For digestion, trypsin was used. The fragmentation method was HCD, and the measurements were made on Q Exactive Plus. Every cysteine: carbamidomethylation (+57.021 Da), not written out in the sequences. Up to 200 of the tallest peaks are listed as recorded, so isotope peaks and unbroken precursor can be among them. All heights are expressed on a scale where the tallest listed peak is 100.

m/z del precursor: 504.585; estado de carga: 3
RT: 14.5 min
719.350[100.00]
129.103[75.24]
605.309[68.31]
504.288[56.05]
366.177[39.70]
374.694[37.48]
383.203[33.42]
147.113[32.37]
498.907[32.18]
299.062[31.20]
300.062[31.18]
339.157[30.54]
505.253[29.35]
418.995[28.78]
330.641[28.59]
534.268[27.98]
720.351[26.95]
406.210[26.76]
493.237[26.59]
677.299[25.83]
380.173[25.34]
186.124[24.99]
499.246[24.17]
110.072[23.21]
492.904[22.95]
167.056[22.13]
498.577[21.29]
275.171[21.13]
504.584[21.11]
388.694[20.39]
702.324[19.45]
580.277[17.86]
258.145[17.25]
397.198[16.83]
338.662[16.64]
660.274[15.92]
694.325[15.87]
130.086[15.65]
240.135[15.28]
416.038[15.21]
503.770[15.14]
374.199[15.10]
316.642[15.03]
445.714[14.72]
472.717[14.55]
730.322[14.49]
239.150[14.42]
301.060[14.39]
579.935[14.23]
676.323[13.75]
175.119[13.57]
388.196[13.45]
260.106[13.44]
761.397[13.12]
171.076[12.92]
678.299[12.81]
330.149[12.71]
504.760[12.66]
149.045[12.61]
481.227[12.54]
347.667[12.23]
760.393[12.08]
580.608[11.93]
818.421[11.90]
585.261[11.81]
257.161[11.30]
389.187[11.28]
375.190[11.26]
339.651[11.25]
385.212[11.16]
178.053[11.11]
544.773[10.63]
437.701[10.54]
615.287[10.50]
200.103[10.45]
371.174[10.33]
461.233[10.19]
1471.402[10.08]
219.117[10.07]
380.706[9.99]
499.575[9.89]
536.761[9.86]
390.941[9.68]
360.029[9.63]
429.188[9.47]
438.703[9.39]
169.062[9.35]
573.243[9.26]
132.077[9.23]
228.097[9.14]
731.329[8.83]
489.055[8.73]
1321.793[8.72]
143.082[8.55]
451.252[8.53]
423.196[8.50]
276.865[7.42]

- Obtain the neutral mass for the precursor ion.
  The neutral mass is 1510.733 Da, from (m/z − 1.00728) × 3.

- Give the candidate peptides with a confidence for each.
  QKHDANVNAQMQK
Est. probability: 0.99

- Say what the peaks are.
  - y1+ +K, 147.113
- y2+ +Q, 275.171
- y3+ +M, 406.210
- y4+ +Q, 534.268
- y5+ +A, 605.309
- y6+ +N, 719.350
- y7+ +V, 818.421
- b2+ +QK, 257.161
- b5+ +HDA, 580.277
- b6+ +N, 694.325
- b6++, 347.667
- b7++ +V, 397.198
- y1-H2O+, 129.103
- y1-NH3+, 130.086
- y2-NH3+, 258.145
- y3-NH3+, 389.187
- y6-NH3+, 702.324
- b2-H2O+, 239.150
- b2-NH3+, 240.135
- b6-H2O+, 676.323
- b6-NH3+, 677.299
- b6-H2O++, 338.662
- b6-NH3++, 339.157
- b7-H2O++, 388.196
- b7-NH3++, 388.694
- b8-NH3++, 445.714
- b9-NH3++, 481.227
- b10-H2O++, 544.773
- precursor-H2O+++, 498.577
- precursor-NH3+++, 498.907
- precursor+++, 504.584
- internal-AQ, 200.103
- internal-QM, 260.106
- imm H, 110.072
- precursor-NH3+++ 13C, 499.246
- precursor-NH3+++ 13C2, 499.575
- b6-NH3+ 13C, 678.299
- y6+ 13C, 720.351

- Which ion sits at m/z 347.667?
  The identity of the m/z 347.667 peak is b6++: the first 6 residues (QKHDAN), charge 2+.

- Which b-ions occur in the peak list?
  b2, b5, b6 and b7.